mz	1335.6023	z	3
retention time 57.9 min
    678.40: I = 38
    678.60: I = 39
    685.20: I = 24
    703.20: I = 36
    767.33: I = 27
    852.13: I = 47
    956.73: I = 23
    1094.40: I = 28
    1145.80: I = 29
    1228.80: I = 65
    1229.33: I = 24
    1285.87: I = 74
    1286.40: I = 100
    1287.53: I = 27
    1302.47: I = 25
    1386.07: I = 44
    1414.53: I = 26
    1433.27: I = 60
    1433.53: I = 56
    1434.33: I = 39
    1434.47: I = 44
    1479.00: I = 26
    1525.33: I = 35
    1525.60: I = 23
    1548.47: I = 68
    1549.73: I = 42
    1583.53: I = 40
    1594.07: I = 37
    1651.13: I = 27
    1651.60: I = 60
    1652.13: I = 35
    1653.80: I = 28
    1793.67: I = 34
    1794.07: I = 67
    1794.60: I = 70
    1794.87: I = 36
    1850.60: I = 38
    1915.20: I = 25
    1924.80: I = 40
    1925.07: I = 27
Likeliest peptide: [TMTpro]-LPLPDDREDGELEEGELEDDGAEETQ[Deamidated]DTSGGPER, 35%; else [TMTpro]-LPLPDDREDGELEEGELEDDGAEETQDTSGGPER via the M+1 peak, 5%
Fragment ions (first sequence):
m/z 678.60: b9++
m/z 685.20: y7-H2O+
m/z 703.20: y7+
m/z 956.73: b14++
m/z 1094.40: y30+++ or b7-NH3+
m/z 1228.80: b19++
m/z 1286.40: b20++
m/z 1414.53: b23++
m/z 1479.00: b24++
m/z 1525.33: y28++
m/z 1549.73: y15+
m/z 1583.53: y29++
m/z 1594.07: b26++
m/z 1651.60: b27++
m/z 1793.67: y17+
m/z 1794.60: y33++

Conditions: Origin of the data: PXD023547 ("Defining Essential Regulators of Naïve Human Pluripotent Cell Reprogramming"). Taxonomy: Homo sapiens. Dual cross-linking (DSG, formaldehyde), feeder depletion, nuclear chromatin sonication, anti-PCGF3+5 immunoprecipitation, on-bead trypsin digestion, TMT 16-plex labelling (qPLEX-RIME), Orbitrap Fusion Lumos LC-MS/MS; processed in Proteome Discoverer. The peptides come from proteins digested with trypsin. Fragmentation by CID; spectra measured on Orbitrap Fusion Lumos. MS2 resolution: low (0.5 m/z tolerance).